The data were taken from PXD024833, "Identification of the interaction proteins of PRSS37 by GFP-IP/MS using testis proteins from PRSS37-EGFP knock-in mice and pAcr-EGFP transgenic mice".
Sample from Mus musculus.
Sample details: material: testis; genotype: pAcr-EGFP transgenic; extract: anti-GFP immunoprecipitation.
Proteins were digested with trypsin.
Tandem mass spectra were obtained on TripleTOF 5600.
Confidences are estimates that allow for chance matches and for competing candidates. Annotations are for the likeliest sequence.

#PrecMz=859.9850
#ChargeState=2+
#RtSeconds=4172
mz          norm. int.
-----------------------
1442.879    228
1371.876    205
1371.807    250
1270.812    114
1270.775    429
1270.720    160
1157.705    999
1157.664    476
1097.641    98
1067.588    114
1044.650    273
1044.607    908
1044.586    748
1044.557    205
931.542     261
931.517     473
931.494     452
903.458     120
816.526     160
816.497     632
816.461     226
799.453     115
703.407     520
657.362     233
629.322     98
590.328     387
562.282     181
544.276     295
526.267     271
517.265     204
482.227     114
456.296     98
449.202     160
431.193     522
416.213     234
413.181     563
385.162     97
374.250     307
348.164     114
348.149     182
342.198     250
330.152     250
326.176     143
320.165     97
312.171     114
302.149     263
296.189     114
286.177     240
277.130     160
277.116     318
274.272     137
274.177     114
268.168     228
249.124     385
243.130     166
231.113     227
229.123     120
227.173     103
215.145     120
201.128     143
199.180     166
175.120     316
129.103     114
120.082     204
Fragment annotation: 175.12 -> y1, 374.25 -> y3, 590.33 -> y5, 703.41 -> y6, 816.50 -> y7, 931.52 -> y8, 1044.61 -> y9, 1157.71 -> y10, 1270.78 -> y11, 1371.81 -> y12, 1442.88 -> y13, 277.12 -> b2, 348.15 -> b3, 449.20 -> b4, 562.28 -> b5, 799.45 -> y7-NH3, 431.19 -> b4-H2O, 544.28 -> b5-H2O, 657.36 -> b6-H2O, 249.12 -> a2, 320.17 -> a3, 199.18 -> LI-CO internal, 227.17 -> LI internal, 268.17 -> ATL-H2O internal, 286.18 -> ATL internal, 416.21 -> SEAK internal, 120.08 -> imm F
Possible identities: {"EFATLIIDILSEAKR": 0.99}
Modifications: none | Chemical formula: C78H131N19O24 | Mass error: -3.5 ppm | Bond coverage: 11 of 14 | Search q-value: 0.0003